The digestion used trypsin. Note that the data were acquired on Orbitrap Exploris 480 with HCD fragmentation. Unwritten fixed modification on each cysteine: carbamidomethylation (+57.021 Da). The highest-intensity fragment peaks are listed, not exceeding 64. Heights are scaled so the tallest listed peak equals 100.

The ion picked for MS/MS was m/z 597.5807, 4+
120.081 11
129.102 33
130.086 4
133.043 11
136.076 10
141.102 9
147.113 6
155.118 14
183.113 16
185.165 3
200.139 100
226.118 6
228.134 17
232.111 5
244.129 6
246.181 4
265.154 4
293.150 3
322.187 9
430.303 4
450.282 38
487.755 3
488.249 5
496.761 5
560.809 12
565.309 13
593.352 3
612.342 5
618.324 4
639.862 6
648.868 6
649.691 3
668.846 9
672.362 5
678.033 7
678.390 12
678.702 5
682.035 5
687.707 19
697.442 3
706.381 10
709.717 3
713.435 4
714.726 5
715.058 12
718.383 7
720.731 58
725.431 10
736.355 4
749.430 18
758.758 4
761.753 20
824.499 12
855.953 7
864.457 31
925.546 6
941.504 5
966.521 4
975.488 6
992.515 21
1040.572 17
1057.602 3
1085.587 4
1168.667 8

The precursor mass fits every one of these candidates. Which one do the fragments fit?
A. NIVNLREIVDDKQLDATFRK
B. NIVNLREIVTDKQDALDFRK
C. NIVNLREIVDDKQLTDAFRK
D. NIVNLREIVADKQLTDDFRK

B

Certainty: 0.99
Peaks accounted for:
* 200.14 = a(2)
* 720.73 = y(18)(3+)
* 450.28 = y(3)
* 129.10 = y(1)-18
* 864.46 = y(7)
* 992.52 = y(8)
* 687.71 = y(17)(3+)
* 749.43 = y(6)
* 228.13 = b(2)
* 565.31 = y(4)
* 678.39 = y(5)
* 560.81 = y(9)(2+)
* 120.08 = immonium F
* 668.85 = y(11)(2+)
* 718.38 = y(12)(2+)
* 147.11 = y(1)
* 975.49 = y(8)-17
* 244.13 = internal DK
* 488.25 = y(8)-17(2+)
* 496.76 = y(8)(2+)
* 618.32 = y(10)(2+)
* 130.09 = y(1)-17
* 487.76 = y(8)-18(2+)
* 649.69 = y(16)(3+)